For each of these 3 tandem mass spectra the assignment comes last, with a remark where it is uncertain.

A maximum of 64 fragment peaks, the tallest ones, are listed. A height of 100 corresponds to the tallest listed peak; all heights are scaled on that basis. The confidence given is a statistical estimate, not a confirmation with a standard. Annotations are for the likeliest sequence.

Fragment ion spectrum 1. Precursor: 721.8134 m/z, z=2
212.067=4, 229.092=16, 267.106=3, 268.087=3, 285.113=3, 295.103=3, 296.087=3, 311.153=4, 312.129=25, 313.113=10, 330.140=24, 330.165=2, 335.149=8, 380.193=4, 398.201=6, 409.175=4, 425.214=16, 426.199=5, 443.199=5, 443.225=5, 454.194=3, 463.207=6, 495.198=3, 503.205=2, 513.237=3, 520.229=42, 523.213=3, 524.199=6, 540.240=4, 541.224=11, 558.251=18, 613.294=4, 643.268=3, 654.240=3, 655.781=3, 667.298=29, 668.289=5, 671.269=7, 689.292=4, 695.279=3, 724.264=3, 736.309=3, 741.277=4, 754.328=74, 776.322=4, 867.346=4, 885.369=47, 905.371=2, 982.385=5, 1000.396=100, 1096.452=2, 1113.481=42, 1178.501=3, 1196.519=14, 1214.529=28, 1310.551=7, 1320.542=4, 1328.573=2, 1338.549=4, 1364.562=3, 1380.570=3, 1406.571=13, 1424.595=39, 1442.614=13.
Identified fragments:
  1000.396 y8
  754.328 y6
  885.369 y7
  1113.481 y9
  520.229 y4
  667.298 y5
  1214.529 y10
  312.129 b3-H2O
  330.140 b3
  558.251 b5
  229.092 b2
  425.214 b4-H2O
  1196.519 y10-H2O
  1442.614 parent
  541.224 b5-NH3
  313.113 b3-NH3
  335.149 y2
  1310.551 y11-H2O
  463.207 y3
  443.225 b4
  426.199 b4-NH3
  982.385 y8-H2O
  212.067 b2-NH3
  540.240 b5-H2O
  689.292 b6
  776.322 b7
  655.781 y11-H2O²⁺
  503.205 y4-NH3
  1328.573 y11
  330.165 TLD internal
  1096.452 y9-NH3
Ranked matches:
1. NNTLDMSFGQC[+57.0215]R | 99%
Elemental formula: C57H91N19O21S2
Mass error: +3.1 ppm
Backbone bonds with an ion: 10 of 11
Taxon: Caulobacter vibrioides
Residues whose order the peaks leave open: C11-R12

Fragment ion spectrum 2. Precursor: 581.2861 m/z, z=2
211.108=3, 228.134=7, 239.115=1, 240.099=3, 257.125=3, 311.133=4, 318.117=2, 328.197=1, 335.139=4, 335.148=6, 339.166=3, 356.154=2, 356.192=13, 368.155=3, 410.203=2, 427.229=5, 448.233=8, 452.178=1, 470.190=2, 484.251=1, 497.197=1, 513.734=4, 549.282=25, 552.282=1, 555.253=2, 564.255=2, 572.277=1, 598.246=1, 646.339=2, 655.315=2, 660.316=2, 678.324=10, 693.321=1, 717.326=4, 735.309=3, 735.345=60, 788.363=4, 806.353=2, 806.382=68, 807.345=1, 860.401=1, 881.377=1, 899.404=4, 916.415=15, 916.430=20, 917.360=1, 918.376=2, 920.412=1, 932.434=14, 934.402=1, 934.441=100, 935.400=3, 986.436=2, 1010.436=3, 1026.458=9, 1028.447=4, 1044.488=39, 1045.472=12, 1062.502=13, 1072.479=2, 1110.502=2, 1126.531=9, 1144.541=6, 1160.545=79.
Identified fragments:
  934.441 y8
  806.382 y7
  735.345 y6
  1044.488 y9-H2O
  549.282 y4
  916.430 y8-H2O
  1062.502 y9
  356.192 b3
  1045.472 y9-NH3
  678.324 y5
  448.233 y3
  228.134 b2
  335.148 y2
  427.229 b4
  339.166 b3-NH3
  211.108 b2-NH3
  257.125 QQ internal
  410.203 b4-NH3
  660.316 y5-H2O
  328.197 a3
  484.251 b5
  572.277 parent-H2O²⁺
Ranked matches:
1. VQQAGETLC[+57.0215]R | 80%
2. VQQAGETIC[+57.0215]R | 20%
Leucine and isoleucine cannot be told apart here.

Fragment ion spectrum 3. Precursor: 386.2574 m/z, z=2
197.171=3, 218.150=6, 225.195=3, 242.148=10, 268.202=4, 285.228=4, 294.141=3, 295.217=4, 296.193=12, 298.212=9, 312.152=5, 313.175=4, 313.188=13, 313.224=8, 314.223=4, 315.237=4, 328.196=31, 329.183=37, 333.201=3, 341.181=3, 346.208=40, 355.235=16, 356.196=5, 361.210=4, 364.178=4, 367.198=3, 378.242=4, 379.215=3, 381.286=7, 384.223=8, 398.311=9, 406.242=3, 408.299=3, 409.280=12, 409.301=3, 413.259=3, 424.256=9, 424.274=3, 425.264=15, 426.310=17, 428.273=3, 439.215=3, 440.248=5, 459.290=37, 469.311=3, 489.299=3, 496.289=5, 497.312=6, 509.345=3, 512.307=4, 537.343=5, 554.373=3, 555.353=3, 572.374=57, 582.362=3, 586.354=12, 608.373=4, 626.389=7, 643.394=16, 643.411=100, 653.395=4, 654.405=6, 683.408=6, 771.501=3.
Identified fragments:
  643.411 y6
  572.374 y5
  346.208 y3
  329.183 y3-NH3
  459.290 y4
  328.196 y3-H2O
  426.310 b4
  355.235 LIQ internal
  313.188 IQA internal
  409.280 b4-NH3
  296.193 b3-NH3
  242.148 IQ internal
  398.311 a4
  298.212 ALI internal
  313.224 b3
  626.389 y6-NH3
  218.150 y2
  537.343 b5-NH3
  608.373 b6-NH3
  295.217 b3-H2O
  285.228 a3
  554.373 b5
  555.353 y5-NH3
  408.299 b4-H2O
Ranked matches:
1. KALIQAK | 99%
Elemental formula: C35H66N10O9
Mass error: -1.5 ppm
Backbone bonds with an ion: 5 of 6
Taxon: Caulobacter vibrioides
Residues whose order the peaks leave open: A6-K7

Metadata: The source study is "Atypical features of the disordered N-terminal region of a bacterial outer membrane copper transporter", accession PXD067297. Sample organism: Caulobacter vibrioides NA1000. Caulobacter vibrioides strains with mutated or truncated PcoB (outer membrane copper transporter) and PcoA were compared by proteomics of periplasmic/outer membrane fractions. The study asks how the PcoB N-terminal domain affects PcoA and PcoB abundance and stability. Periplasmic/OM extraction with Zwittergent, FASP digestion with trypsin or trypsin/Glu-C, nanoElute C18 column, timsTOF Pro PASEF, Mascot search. Recorded for this sample: strain: NA1000; medium: PYE. Peptides were produced with trypsin as the protease. Mass spectrometer used: timsTOF Pro.